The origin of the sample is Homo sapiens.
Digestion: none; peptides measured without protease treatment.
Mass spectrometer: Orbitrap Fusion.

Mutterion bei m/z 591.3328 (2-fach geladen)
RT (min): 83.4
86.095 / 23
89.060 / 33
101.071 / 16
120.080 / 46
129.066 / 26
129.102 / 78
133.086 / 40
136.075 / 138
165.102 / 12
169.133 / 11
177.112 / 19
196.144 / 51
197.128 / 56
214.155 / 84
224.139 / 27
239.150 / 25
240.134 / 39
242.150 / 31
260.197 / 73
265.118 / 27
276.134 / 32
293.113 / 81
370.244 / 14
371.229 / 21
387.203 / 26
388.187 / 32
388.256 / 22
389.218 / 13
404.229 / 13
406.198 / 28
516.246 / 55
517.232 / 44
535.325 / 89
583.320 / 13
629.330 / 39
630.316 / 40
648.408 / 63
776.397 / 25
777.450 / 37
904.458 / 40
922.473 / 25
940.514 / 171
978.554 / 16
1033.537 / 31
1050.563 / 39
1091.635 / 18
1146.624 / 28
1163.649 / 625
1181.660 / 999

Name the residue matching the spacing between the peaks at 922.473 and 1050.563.
The match is lysine (K): gap 128.090, residue mass 128.095.

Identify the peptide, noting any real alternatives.
QIYEIFQKL
Certainty: confident, 99%

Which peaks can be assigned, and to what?
86.095 → imm. L/I
101.071 → a1
120.080 → imm. F
136.075 → imm. Y
214.155 → a2
224.139 → b2-H2O
242.150 → b2
260.197 → y2
370.244 → y3-H2O
371.229 → y3-NH3
387.203 → b3-H2O
388.187 → b3-NH3
388.256 → y3
389.218 → internal IFQ
404.229 → internal FQK
406.198 → internal IYE
516.246 → b4-H2O
517.232 → b4-NH3
535.325 → y4
629.330 → b5-H2O
630.316 → b5-NH3
648.408 → y5
776.397 → b6-H2O
777.450 → y6
904.458 → b7-H2O
922.473 → b7
940.514 → y7
1033.537 → b8-NH3
1050.563 → b8
1181.660 → precursor

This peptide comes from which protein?
Eukaryotic initiation factor 4A-II (EIF4A2, Q14240), residues 196 to 204.

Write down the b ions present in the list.
b2, b7 and b8.

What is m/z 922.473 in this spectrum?
m/z: 922.473 | Ion: b7 | Description: the first 7 residues (QIYEIFQ), charge 1+

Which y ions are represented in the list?
y2, y3, y4, y5, y6 and y7.